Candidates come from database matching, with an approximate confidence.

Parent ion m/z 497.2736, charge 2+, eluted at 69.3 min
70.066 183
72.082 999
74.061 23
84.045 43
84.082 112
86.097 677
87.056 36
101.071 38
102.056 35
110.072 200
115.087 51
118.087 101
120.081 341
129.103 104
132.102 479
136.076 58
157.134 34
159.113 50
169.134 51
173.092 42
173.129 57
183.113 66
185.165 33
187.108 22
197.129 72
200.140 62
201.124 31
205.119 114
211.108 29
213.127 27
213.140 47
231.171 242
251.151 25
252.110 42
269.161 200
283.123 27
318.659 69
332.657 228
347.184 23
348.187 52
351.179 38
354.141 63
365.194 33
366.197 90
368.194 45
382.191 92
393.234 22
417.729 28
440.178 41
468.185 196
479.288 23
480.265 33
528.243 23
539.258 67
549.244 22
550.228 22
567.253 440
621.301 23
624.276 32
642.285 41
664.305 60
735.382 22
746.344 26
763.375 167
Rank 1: SEHNVPVVI [secure]
Formula: C44H72N12O14 | Precursor error: +3.6 ppm | Protein match: Gamma-2-syntrophin (SNTG2, Q9NY99) | Position in protein: 92-100 | Species: Homo sapiens | Order not fixed by the main ion series: S1-H3
Fragment assignments: [(70.07, "Imm-P"), (72.08, "Imm-V"), (84.05, "Imm-E-H2O"), (86.10, "Imm-L/I"), (87.06, "Imm-N"), (102.06, "Imm-E"), (110.07, "Imm-H"), (132.10, "y1"), (169.13, "int(VP-CO)"), (197.13, "int(VP)"), (231.17, "y2"), (252.11, "int(HN)"), (332.66, "b6 2+"), (351.18, "int(HNV)"), (354.14, "b3"), (382.19, "b7 2+"), (468.19, "b4"), (539.26, "a5"), (549.24, "b5-H2O"), (550.23, "b5-NH3"), (567.25, "b5"), (664.31, "b6"), (735.38, "a7"), (746.34, "b7-NH3"), (763.38, "b7")]

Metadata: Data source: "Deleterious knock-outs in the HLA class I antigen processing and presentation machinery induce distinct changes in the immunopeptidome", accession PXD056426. organism=Homo sapiens. Was there a digestion step? No, the peptides were measured without protease treatment. The instrument was Q Exactive HF, and the fragmentation method was HCD.